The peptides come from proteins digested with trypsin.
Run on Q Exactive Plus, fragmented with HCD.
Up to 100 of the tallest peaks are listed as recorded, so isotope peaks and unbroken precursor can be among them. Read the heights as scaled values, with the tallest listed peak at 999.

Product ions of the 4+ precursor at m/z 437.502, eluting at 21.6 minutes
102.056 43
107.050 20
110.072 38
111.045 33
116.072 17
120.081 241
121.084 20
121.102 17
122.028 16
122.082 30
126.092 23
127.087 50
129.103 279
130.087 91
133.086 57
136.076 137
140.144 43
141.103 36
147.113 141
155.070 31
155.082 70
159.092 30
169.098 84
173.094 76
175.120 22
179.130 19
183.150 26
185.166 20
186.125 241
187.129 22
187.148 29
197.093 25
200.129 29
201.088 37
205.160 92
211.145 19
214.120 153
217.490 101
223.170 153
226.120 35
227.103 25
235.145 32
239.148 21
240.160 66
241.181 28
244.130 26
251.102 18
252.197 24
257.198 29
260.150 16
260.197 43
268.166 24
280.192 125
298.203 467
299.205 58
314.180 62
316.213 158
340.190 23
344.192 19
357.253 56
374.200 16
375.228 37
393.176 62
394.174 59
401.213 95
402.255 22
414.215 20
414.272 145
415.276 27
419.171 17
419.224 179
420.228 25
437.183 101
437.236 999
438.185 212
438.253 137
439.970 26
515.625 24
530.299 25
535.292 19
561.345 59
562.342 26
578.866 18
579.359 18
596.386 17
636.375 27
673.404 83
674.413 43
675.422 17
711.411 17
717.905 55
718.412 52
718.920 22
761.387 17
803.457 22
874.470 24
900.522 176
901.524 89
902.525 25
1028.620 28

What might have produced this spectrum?
VNVYDKKPELFGPLK (confidence 99%)

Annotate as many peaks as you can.
147.113 y1 | 260.197 y2 | 357.253 y3 | 179.130 y3^2 | 414.272 y4 | 561.345 y5 | 900.522 y8 | 1028.620 y9 | 578.866 y10^2 | 636.375 y11^2 | 717.905 y12^2 | 214.120 b2 | 129.103 y1-H2O | 130.087 y1-NH3 | 197.093 b2-NH3 | 186.125 a2 | 268.166 int GPL | 340.190 int PEL | 535.292 int YDKK | 102.056 Imm-E | 120.081 Imm-F | 136.076 Imm-Y | 121.084 Imm-F isotope | 187.129 a2 isotope | 415.276 y4 isotope | 562.342 y5 isotope | 579.359 y10^2 isotope | 718.412 y12^2 isotope | 718.920 y12^2 2nd isotope | 901.524 y8 isotope | 902.525 y8 2nd isotope

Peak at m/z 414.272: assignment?
mz=414.272; ion=y4; description=the last 4 residues (GPLK), charge 1+

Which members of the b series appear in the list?
b2.